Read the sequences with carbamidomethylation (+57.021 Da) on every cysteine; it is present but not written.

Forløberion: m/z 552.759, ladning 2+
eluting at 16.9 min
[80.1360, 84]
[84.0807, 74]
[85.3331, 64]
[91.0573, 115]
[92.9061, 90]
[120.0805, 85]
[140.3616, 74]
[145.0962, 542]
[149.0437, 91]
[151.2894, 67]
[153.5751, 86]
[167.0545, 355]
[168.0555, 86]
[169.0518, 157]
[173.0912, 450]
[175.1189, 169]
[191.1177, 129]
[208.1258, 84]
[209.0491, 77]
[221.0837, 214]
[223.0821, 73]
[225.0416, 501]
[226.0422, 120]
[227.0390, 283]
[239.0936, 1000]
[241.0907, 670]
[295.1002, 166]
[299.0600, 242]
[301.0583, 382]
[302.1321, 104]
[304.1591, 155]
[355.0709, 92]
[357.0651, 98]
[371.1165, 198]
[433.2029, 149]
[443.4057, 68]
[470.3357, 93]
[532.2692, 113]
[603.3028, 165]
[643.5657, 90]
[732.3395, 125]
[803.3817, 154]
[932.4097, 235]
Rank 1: TAEAEAVEER
Est. probability: 0.99
Formula: C44H73N13O20
Backbone bonds with an ion: 8 of 9
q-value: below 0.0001
Species: Nitrospira moscoviensis
Observed mass: 1103.503 Da
Fragment annotation:
| m/z | ion |
|---|---|
| 145.0962 | a2+ |
| 173.0912 | b2+ |
| 175.1189 | y1+ |
| 302.1321 | b3+ |
| 304.1591 | y2+ |
| 433.2029 | y3+ |
| 532.2692 | y4+ |
| 603.3028 | y5+ |
| 732.3395 | y6+ |
| 803.3817 | y7+ |
| 932.4097 | y8+ |

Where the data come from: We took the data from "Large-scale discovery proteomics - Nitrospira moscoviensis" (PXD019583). Sampled organism(s): Nitrospira moscoviensis. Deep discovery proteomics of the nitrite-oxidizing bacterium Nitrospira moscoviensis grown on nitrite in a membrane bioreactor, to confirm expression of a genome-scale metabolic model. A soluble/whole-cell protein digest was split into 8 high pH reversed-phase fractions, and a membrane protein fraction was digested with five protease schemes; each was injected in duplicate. Recorded for this sample: run type: fraction series; strain: M-1; genome: NZ_CP011801.1; material: cells; medium: NOB mineral salts medium with nitrite; setting: membrane bioreactor, steady state; extract: soluble protein fraction, high pH reversed-phase fractionated; fraction: high pH fraction 8. Protein digestion was performed with trypsin. Instrument of acquisition: Q Exactive.